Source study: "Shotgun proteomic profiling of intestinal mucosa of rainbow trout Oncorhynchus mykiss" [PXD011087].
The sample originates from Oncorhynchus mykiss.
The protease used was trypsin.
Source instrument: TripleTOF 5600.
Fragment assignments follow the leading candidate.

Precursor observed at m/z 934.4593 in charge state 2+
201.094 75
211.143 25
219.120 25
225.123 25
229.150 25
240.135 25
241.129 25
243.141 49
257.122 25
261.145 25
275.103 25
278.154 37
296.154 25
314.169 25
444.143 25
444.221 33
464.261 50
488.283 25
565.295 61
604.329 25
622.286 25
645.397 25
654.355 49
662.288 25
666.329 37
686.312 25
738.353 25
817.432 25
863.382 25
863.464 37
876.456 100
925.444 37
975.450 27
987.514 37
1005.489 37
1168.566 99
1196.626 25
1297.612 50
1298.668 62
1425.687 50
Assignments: {"y(2)+": 278.15, "y(5)+": 666.33, "y(7)+": 876.46, "y(8)+": 1005.49, "y(9)+": 1168.57, "y(10)+": 1297.61, "y(11)+": 1425.69, "b(3)+": 314.17, "y(8)-H2O+": 987.51, "b(3)-H2O+": 296.15, "b(8)-NH3+": 975.45, "precursor-H2O++": 925.44}
Candidate: EALEKEYEPLTTWMK - 0.99
Modifications: none; Chemical formula: C85H130N18O27S; Calculated mass: 1866.9074 Da; Error: -1.8 ppm; Bond coverage: 8 of 14; Neutral mass: 1866.904 Da; Residues whose order the peaks leave open: E1-L3, P9-L10, T11-W13, M14-K15